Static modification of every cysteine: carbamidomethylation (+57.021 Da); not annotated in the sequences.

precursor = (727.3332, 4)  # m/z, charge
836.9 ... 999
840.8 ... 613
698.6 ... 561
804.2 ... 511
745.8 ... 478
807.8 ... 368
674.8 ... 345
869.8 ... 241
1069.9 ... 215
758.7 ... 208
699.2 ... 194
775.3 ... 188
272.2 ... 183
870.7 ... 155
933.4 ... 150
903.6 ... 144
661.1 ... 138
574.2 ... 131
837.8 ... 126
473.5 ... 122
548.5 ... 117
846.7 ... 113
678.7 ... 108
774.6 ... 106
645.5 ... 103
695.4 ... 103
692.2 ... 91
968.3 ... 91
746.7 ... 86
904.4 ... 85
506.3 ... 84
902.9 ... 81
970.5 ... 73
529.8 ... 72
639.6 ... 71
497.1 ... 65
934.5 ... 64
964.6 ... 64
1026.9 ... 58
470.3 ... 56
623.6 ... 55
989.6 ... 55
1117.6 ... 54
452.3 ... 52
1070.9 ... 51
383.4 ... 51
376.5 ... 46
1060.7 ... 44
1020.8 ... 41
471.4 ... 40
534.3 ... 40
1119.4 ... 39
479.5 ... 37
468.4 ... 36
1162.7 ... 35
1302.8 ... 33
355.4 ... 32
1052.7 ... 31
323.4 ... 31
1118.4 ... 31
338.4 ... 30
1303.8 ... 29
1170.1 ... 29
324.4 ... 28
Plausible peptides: {"QATVSWDSGGSDEAPPKPSRPGY[Phospho]PSPR": "85%", "QATVSWDSGGSDEAPPKPSRPGYPS[Phospho]PR": "5%"}
Modified residues: phosphorylation on Y23 | Formula: C122H185N36O45P | Calculated monoisotopic mass: 2905.3032 Da | Mass error: +0.2 ppm | Intensity explained: 35% | Source protein: Focal adhesion kinase 1 (PTK2, Q05397) | Observed mass: 2905.304 Da | Residues the ladder does not order: Q1-T3, D7-G10, S11-E13, P15-G22, Y23-S25, P26-R27
Peak labels, assuming the first:
- 272.2: y2
- 470.3: b5-17
- 506.3: y13^3
- 661.1: b13^2
- 699.2: y5
- 745.8: y21^3
- 758.7: y13^2
- 807.8: y22^3
- 836.9: y23^3
- 869.8: y24^3
- 989.6: b10
- 1117.6: y21^2

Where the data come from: The sample comes from Homo sapiens. Sample details: strain: MDA-MB-231; material: cells; extract: avidin pulldown of biotinylated proteins. The digesting enzyme was trypsin. Which instrument? LTQ Orbitrap Velos. Fragment tolerance: 0.5 m/z.